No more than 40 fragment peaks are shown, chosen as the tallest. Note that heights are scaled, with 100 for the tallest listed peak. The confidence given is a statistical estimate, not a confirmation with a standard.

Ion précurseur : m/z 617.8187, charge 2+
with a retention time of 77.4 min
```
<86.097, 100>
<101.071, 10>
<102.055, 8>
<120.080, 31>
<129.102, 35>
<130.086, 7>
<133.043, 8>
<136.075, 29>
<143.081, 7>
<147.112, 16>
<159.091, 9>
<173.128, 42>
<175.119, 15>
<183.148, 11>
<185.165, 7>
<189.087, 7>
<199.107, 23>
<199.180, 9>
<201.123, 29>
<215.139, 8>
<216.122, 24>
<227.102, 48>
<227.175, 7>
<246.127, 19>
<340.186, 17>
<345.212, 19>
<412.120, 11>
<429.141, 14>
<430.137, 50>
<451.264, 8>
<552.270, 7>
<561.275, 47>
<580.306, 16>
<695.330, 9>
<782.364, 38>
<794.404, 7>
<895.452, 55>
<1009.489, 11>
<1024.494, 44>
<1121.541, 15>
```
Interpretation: IPEISDELYR
Match probability: 0.99
Runners-up: none close
Precursor error: -1.0 ppm
Intensity explained: 64%
Backbone bonds with an ion: 8 of 9
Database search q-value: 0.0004
Ion assignments: 86.097: L/I immonium, 102.055: E immonium, 136.075: Y immonium, 173.128: internal IS-CO, 175.119: y1, 183.148: a2, 199.107: internal PE-CO, 201.123: internal IS, 227.102: internal PE, 340.186: b3, 451.264: y3, 552.270: y9-H2O++, 561.275: y9++, 580.306: y4, 695.330: y5, 782.364: y6, 895.452: y7, 1024.494: y8, 1121.541: y9

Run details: The sample: organism: bacterioplankton community (unclassified bacteria); material: seawater, 0.2-3 µm filter fraction (free-living bacteria); setting: coastal North Sea, 1 m depth, spring phytoplankton bloom; time: sampling day 7; time of day: 9 pm (late); fraction: gel slice 19. The digest was prepared with trypsin. The instrument was Q Exactive, and the fragmentation method was HCD.